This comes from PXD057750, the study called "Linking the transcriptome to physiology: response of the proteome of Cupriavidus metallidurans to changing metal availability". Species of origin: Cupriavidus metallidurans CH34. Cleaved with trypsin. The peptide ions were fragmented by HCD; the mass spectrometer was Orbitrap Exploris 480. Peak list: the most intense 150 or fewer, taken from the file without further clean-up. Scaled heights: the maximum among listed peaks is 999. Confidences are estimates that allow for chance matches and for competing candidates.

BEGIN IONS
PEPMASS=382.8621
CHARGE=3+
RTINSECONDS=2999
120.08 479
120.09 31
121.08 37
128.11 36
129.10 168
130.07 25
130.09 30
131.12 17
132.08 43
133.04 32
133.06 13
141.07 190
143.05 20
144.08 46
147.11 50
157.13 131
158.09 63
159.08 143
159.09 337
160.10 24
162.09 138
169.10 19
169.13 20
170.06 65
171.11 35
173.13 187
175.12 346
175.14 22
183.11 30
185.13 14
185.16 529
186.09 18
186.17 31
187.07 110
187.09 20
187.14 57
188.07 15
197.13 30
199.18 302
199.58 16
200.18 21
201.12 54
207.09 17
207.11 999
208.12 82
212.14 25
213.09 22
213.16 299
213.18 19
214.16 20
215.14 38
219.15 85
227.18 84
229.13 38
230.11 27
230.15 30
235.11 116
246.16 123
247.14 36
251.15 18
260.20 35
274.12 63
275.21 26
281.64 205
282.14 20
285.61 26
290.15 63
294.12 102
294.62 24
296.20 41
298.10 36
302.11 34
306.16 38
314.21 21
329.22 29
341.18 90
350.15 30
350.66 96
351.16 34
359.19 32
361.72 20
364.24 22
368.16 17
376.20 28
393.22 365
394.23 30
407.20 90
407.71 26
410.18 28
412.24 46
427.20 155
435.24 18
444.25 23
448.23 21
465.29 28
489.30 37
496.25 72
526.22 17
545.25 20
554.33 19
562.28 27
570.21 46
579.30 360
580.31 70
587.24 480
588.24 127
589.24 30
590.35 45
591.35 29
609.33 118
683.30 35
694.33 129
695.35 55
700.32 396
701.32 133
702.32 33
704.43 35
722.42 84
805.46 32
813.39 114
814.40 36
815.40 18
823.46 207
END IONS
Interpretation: SFVLIC[Carbamidomethyl]HDR [almost certain]
PTMs: carbamidomethylation on C6; Monoisotopic mass: 1145.5652 Da; Error: -0.6 ppm; Intensity explained: 39%; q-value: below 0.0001; From protein: Phospholipid-binding protein (ybhB, Q1LRC1); Location: 50-58; Protein's organism: Cupriavidus metallidurans
Interpreted peaks:
m/z 175.12: y1
m/z 290.15: y2
m/z 427.20: y3
m/z 587.24: y4
m/z 294.12: y4++
m/z 700.32: y5
m/z 350.66: y5++
m/z 813.39: y6
m/z 407.20: y6++
m/z 235.11: b2
m/z 158.09: y1-NH3
m/z 410.18: y3-NH3
m/z 570.21: y4-NH3
m/z 285.61: y4-NH3++
m/z 683.30: y5-NH3
m/z 448.23: y7-NH3++
m/z 207.11: a2
m/z 120.08: imm(F)
m/z 133.04: imm(C(cam))
m/z 121.08: imm(F) M+1
m/z 208.12: a2 M+1
m/z 294.62: y4++ M+1
m/z 351.16: y5++ M+1
m/z 407.71: y6++ M+1
m/z 588.24: y4 M+1
m/z 589.24: y4 M+2
m/z 701.32: y5 M+1
m/z 702.32: y5 M+2
m/z 814.40: y6 M+1
m/z 815.40: y6 M+2